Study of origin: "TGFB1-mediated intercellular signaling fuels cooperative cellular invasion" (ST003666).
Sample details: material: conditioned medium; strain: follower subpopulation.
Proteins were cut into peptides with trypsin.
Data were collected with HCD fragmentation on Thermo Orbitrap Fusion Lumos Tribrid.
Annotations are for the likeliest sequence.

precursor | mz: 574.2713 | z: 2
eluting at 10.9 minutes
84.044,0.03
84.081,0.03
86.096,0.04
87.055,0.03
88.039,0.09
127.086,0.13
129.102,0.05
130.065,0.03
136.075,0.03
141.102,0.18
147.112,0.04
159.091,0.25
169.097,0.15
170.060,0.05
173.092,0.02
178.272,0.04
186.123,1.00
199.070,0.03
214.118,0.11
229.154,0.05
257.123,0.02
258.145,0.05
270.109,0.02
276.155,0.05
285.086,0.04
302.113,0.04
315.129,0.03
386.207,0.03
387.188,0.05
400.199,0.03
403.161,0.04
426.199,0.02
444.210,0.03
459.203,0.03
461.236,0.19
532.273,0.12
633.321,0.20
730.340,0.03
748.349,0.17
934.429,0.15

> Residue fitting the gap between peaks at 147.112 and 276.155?
Gap of 129.043 observed, consistent with residue mass 129.043 for glutamate (E).

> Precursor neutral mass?
Subtract 1.00728 from the m/z and multiply the result by 2: 1146.528 Da.

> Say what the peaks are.
* 147.11 = y1
* 276.16 = y2
* 461.24 = y4
* 532.27 = y5
* 633.32 = y6
* 748.35 = y7
* 934.43 = y8
* 214.12 = b2
* 400.20 = b3
* 129.10 = y1-H2O
* 258.15 = y2-H2O
* 386.21 = y3-H2O
* 387.19 = y3-NH3
* 444.21 = y4-NH3
* 730.34 = y7-H2O
* 459.20 = y8-NH3^2+
* 87.06 = a1
* 186.12 = a2
* 173.09 = internal TA
* 257.12 = internal AGQ
* 302.11 = internal WD
* 315.13 = internal GQE
* 403.16 = internal WDT
* 84.04 = immonium E-H2O
* 84.08 = immonium K-NH3
* 88.04 = immonium D
* 159.09 = immonium W

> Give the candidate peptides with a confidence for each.
NVWDTAGQEK
Estimated confidence: almost certain, 99%

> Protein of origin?
GTP-binding nuclear protein Ran (RAN, P62826), residues 62 to 71.

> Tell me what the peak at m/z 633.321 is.
m/z 633.321 represents y6, namely the last 6 residues (TAGQEK), charge 1+.